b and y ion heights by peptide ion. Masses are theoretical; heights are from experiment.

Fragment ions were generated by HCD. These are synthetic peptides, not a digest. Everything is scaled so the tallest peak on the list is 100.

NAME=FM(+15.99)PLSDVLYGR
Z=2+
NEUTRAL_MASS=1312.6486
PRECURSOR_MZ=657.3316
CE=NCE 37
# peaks
175.119:8 "y1"
232.140:5 "y2"
295.111:19 "b2"
395.204:9 "y3"
508.288:9 "y4"
510.280:2 "y9 2+"
607.356:42 "y5"
722.383:8 "y6"
809.415:36 "y7"
922.499:14 "y8"
1019.552:100 "y9"

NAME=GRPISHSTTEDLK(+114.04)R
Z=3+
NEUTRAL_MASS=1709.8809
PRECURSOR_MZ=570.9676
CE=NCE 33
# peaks
175.119:21 "y1"
214.130:15 "b2"
311.183:25 "b3"
324.682:77 "b6 2+"
368.198:61 "b7 2+"
387.709:7 "y5 2+"
417.257:10 "y2"
418.722:17 "b8 2+"
424.267:10 "b4"
438.233:16 "y6 2+"
469.246:7 "b9 2+"
511.299:64 "b5"
530.341:40 "y3"
532.273:5 "y8 2+"
533.767:8 "b10 2+"
591.281:21 "b11 2+"
600.802:6 "y9 2+"
644.318:5 "y10 2+"
645.368:55 "y4"
648.358:46 "b6"
735.390:11 "b7"
749.386:15 "y12 2+"
774.410:62 "y5"
875.458:100 "y6"
976.506:70 "y7"
1063.538:62 "y8"

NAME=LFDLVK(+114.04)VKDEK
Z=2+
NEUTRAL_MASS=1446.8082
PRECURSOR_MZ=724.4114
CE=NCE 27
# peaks
147.113:25 "y1"
261.160:30 "b2"
276.155:57 "y2"
376.187:86 "b3"
391.182:40 "y3"
489.271:29 "b4"
519.277:31 "y4"
536.822:26 "y8 2+"
588.339:17 "b5"
594.335:67 "y9 2+"
618.346:33 "y5"
667.869:61 "y10 2+"
830.477:12 "b6"
860.484:100 "y6"
929.545:17 "b7"
959.552:73 "y7"
1057.641:6 "b8"
1072.636:29 "y8"
1172.667:60 "b9"
1187.663:68 "y9"
1301.710:16 "b10"

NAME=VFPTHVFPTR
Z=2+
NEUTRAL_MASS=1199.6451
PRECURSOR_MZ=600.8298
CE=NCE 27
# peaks
175.119:4 "y1"
247.144:10 "b2"
373.219:4 "y3"
378.711:14 "y6 2+"
429.235:4 "y7 2+"
477.761:100 "y8 2+"
520.288:11 "y4"
551.296:16 "y9 2+"
582.303:4 "b5"
619.356:8 "y5"
681.372:3 "b6"
756.415:6 "y6"
828.440:2 "b7"
857.463:5 "y7"
954.516:30 "y8"

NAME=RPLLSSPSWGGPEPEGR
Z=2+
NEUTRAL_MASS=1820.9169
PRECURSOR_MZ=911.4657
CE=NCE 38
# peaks
175.119:29 "y1"
232.140:69 "y2"
367.245:3 "b3"
458.236:100 "y4"
480.329:4 "b4"
567.361:10 "b5"
654.393:6 "b6"
684.331:10 "y6"
798.374:17 "y8"
838.478:11 "b8"
984.453:5 "y9"
1024.557:12 "b9"
1081.579:14 "b10"
1138.600:26 "b11"
1168.538:28 "y11"
1255.570:13 "y12"
1342.602:21 "y13"
1364.696:41 "b13"
1455.686:10 "y14"
1590.791:5 "b15"
1647.812:4 "b16"
1665.823:18 "y16"